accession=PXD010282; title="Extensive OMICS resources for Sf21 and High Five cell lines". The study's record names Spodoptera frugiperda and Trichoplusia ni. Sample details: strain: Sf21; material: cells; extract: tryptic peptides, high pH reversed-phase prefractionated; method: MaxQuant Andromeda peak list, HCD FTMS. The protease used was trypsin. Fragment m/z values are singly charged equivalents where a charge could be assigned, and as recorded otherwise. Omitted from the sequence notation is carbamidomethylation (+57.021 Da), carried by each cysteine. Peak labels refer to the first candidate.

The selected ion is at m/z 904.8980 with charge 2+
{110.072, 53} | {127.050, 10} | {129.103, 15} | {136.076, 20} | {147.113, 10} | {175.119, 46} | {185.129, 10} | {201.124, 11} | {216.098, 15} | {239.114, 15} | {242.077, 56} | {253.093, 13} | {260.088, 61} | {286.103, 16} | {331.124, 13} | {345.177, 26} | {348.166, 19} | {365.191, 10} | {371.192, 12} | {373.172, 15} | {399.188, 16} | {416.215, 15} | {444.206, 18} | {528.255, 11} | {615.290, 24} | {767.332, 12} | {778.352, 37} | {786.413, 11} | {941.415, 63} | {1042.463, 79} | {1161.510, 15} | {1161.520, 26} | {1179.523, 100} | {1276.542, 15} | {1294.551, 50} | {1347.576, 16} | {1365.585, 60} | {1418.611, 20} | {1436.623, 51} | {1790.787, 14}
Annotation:
| m/z | ion |
|---|---|
| 175.12 | y(1) +R |
| 365.19 | y(2) +W(kyn) |
| 528.26 | y(3) +Y |
| 615.29 | y(4) +S |
| 778.35 | y(5) +Y |
| 941.42 | y(6) +Y |
| 1042.46 | y(7) +T |
| 1179.52 | y(8) +H |
| 1294.55 | y(9) +D |
| 1365.59 | y(10) +A |
| 1436.62 | y(11) +A |
| 260.09 | b(3) +GSD |
| 373.17 | b(4) +L |
| 444.21 | b(5) +A |
| 767.33 | b(8) +ADH |
| 348.17 | y(2)-NH3 |
| 1161.51 | y(8)-H2O |
| 1276.54 | y(9)-H2O |
| 1347.58 | y(10)-H2O |
| 1418.61 | y(11)-H2O |
| 127.05 | b(2)-H2O |
| 242.08 | b(3)-H2O |
| 345.18 | a(4) |
| 416.22 | a(5) |
| 185.13 | LA internal |
| 239.11 | HT internal |
| 253.09 | DH internal |
| 371.19 | DLAA internal |
| 110.07 | H immonium |
| 136.08 | Y immonium |
Best candidate: GSDLAADHTYYSYW(kyn)R - strong
Molecular formula: C81H109N21O27
Calculated monoisotopic mass: 1807.7802 Da
Matched intensity: 87%
Bond coverage: 12 of 14
Measured neutral mass: 1807.781 Da
Residues the ladder does not order: G1-D3